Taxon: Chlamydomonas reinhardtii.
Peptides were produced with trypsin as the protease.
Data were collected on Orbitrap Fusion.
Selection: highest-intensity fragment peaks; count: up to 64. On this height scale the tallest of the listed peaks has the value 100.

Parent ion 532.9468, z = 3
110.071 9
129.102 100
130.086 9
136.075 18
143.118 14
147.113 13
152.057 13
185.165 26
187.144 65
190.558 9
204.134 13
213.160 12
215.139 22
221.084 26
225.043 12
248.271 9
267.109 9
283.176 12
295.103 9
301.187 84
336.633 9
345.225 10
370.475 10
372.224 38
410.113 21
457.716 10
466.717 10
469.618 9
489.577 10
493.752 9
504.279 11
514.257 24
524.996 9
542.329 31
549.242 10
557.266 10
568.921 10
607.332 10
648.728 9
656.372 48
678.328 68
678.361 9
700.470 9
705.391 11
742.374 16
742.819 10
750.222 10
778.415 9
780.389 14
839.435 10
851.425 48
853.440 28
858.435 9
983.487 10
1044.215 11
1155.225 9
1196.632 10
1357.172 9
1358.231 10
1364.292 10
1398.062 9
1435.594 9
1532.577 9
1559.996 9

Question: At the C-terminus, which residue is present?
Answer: Lysine, K.

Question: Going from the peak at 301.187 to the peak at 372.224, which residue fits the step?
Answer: Peak-to-peak difference 71.037; matches alanine (A), residue mass 71.037.

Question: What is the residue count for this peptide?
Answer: Residues: 14.

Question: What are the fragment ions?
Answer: y1-H2O (129.102) | y1-NH3 (130.086) | imm. Y (136.075) | y1 (147.113) | y2 (204.134) | y3-H2O (283.176) | y3 (301.187) | y4 (372.224) | y6 (542.329) | y12^2+ (678.328) | y7 (705.391) | y13^2+ (742.374) | y8-NH3 (851.425) | y9 (983.487)

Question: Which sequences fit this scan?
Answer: LKDEKDYYGLAPGK (0.99)

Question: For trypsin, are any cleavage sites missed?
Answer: The peptide has 2, after K2 and K5.

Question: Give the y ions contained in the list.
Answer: y1, y2, y3, y4, y6, y7, y9, y12 and y13.

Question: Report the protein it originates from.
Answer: glutamine--tRNA ligase (CHLRE_14g614900v5, A0A2K3CXL9), residues 643 to 656.